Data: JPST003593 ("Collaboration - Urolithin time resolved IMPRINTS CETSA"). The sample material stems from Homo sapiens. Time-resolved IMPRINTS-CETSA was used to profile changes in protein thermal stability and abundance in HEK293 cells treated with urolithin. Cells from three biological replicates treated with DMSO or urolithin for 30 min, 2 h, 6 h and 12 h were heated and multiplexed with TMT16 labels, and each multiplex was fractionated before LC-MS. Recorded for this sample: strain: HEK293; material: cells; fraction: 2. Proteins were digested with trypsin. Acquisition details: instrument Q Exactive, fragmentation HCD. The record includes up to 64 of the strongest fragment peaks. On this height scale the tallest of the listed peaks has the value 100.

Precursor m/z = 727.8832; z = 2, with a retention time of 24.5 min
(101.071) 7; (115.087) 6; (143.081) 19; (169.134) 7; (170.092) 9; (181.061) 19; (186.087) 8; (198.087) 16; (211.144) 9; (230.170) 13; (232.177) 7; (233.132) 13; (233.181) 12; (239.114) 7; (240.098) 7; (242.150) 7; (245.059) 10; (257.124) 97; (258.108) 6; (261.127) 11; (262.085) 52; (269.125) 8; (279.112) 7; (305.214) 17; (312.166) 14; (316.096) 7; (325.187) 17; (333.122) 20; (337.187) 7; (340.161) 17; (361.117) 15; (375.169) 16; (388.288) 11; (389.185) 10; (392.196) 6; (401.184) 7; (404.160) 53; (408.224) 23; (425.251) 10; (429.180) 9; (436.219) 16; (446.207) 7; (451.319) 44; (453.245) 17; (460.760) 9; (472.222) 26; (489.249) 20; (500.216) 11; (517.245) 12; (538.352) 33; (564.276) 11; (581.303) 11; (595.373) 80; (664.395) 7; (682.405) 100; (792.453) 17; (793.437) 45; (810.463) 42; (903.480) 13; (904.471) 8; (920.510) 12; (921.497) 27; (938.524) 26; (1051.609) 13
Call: AANM[Oxidation]LQQSGSK[TMTpro]
P(correct): 0.99
Modified residues: oxidation on M4 and a TMTpro tag on K11; Molecular formula: C53[13C]7H104N16[15N]2O21S; Calculated monoisotopic mass: 1453.7520 Da; Share of listed intensity explained: 74%; Bonds covered: 9 of 10; From protein: ATP-dependent DNA helicase Q1 (RECQL, P46063); Position in protein: 627-637
Peak identities: immonium Q (101.071) | a2 (115.087) | b2 (143.081) | internal AN (186.087) | internal M[Oxidation]L-CO (233.132) | b3-H2O (239.114) | b3-NH3 (240.098) | internal LQ (242.150) | b3 (257.124) | internal M[Oxidation]L (261.127) | internal NM[Oxidation] (262.085) | whole tag (305.214) | internal ANM[Oxidation] (333.122) | b4-CH4SO (340.161) | internal NM[Oxidation]L (375.169) | internal M[Oxidation]LQ (389.185) | b4 (404.160) | internal ANM[Oxidation]L (446.207) | y1 (451.319) | b5-CH4SO (453.245) | y6-H2O++ (460.760) | a5 (489.249) | b5-NH3 (500.216) | b5 (517.245) | y2 (538.352) | b6-CH4SO (581.303) | y3 (595.373) | y4-H2O (664.395) | y4 (682.405) | y5-H2O (792.453) | y5-NH3 (793.437) | y5 (810.463) | y6-H2O (920.510) | y6-NH3 (921.497) | y6 (938.524) | y7 (1051.609)